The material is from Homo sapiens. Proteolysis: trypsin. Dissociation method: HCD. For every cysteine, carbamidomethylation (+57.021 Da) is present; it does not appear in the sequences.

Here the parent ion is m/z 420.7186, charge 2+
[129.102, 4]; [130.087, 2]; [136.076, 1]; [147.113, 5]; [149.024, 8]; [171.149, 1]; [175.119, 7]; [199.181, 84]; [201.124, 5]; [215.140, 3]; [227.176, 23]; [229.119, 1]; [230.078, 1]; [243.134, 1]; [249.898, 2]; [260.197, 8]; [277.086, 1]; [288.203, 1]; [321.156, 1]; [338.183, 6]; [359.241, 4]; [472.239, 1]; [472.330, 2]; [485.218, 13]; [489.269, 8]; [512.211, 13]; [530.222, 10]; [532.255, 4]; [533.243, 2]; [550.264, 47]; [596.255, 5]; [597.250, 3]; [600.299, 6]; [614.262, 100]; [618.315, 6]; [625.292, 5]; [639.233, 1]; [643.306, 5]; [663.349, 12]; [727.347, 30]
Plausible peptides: {"IIEM(ox)YR": "highly likely, 85%", "LLEM(ox)YR": "less likely, 10%"}
Leucine and isoleucine cannot be told apart here.
PTMs: oxidation on M4; Molecular formula: C37H61N9O11S; Mass error: +1.8 ppm; Order not fixed by the main ion series: none
Matched peaks (top candidate): {"614.262": "y4", "199.181": "a2", "550.264": "y4-CH4SO", "727.347": "y5", "227.176": "b2", "485.218": "y3", "663.349": "y5-CH4SO", "175.119": "y1", "338.183": "y2", "596.255": "y4-H2O", "215.140": "int. IE-CO", "243.134": "int. IE", "136.076": "immonium Y", "321.156": "y2-NH3", "277.086": "int. EM(ox)"}